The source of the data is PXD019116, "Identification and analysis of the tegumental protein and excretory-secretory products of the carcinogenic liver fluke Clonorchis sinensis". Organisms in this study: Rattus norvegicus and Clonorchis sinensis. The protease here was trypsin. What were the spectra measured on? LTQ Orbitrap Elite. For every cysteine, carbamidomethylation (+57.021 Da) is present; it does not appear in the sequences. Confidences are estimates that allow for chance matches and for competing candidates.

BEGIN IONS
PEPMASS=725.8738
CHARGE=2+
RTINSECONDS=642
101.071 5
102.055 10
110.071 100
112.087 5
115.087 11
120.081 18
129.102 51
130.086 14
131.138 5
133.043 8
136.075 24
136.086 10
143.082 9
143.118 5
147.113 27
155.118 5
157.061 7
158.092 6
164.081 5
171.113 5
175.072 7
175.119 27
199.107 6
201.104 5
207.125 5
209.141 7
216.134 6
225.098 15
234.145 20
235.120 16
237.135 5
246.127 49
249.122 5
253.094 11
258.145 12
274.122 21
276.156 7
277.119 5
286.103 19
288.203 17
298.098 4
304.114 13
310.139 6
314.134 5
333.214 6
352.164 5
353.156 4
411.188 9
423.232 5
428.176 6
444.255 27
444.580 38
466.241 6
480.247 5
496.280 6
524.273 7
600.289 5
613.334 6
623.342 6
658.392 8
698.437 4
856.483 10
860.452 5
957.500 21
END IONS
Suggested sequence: AAVDHPSDQLELR - leaning, 80%
Observed mass: 1449.733 Da
Matched peaks: {"y1": 175.119, "y2": 288.203, "y5": 658.392, "y7": 860.452, "y8": 957.500, "b2": 143.082, "y1-NH3": 158.092, "a2": 115.087, "internal VDH": 352.164, "internal PSDQ": 428.176, "Imm-Q": 101.071, "Imm-E": 102.055, "Imm-H": 110.071, "Imm-R-NH3": 112.087}